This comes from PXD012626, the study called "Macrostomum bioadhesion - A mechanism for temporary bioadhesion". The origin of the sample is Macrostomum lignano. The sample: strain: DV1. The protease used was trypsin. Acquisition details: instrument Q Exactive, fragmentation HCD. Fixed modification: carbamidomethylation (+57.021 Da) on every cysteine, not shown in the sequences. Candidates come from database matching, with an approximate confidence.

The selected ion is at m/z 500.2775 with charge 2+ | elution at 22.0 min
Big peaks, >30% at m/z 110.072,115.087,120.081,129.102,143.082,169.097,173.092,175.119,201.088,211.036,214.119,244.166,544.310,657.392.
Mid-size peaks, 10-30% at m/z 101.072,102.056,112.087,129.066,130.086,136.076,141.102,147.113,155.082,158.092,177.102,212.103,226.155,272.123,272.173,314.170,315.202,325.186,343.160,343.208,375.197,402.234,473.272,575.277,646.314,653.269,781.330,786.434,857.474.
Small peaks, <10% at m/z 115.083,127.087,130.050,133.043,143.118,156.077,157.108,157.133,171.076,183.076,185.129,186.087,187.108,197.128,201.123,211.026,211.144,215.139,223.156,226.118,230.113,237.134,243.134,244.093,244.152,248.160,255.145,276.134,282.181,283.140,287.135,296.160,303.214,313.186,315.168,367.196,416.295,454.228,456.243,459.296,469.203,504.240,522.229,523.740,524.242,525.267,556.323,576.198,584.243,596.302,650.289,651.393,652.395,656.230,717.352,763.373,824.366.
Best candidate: AAAELAASAPK - almost certain
PTMs: none; Formula: C43H74N12O15; Error: +0.8 ppm; Matched intensity: 42%; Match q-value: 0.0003; Observed mass: 998.540 Da
Peak assignments:
  147.11 y1
  244.17 y2
  315.20 y3
  402.23 y4
  473.27 y5
  544.31 y6
  657.39 y7
  786.43 y8
  857.47 y9
  143.08 b2
  214.12 b3
  343.16 b4
  456.24 b5
  129.10 y1-H2O
  130.09 y1-NH3
  226.16 y2-H2O
  115.09 a2
  315.17 a4
  212.10 internal AAS-H2O
  230.11 internal AAS
  272.12 internal AAE
  296.16 internal AEL-H2O
  314.17 internal AEL
  102.06 imm(E)